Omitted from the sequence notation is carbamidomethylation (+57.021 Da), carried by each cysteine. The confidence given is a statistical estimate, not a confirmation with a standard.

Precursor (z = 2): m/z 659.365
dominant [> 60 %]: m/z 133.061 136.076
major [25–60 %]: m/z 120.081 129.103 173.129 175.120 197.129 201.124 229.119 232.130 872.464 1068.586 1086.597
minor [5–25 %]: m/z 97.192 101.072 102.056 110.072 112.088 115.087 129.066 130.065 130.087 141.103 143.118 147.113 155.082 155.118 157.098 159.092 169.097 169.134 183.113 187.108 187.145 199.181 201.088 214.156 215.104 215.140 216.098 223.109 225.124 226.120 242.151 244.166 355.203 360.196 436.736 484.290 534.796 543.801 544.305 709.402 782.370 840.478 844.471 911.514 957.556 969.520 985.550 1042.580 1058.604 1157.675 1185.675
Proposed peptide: VEVRPQYLTVN (0.99)
Elemental formula: C59H96N16O18 | Theoretical neutral mass: 1316.7089 Da | Intensity explained: 62% | Bonds covered: 7 of 10 | Order not shown by the fragments: V1-E2, V3-R4, P5-Q6
Explained peaks: 133.061: y(1) | 136.076: immonium Y | 201.124: a(2) | 1068.586: b(9)-H2O | 229.119: b(2) | 232.130: y(2) | 872.464: b(7) | 1086.597: b(9) | 197.129: int LT-H2O | 102.056: immonium E | 709.402: b(6) | 101.072: immonium Q | 215.140: int LT | 957.556: a(8) | 985.550: b(8) | 1157.675: a(10) | 436.736: b(7)++ | 484.290: b(4) | 844.471: a(7) | 1058.604: a(9) | 187.145: int LT-CO | 215.104: y(2)-NH3 | 226.120: int PQ | 544.305: b(9)++ isotope | 355.203: b(6)++ | 543.801: b(9)++ | 1185.675: b(10) | 112.088: immonium R-NH3 | 534.796: b(9)-H2O++

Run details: Enzymatic digestion was performed using trypsin. MS/MS acquired on Q Exactive HF.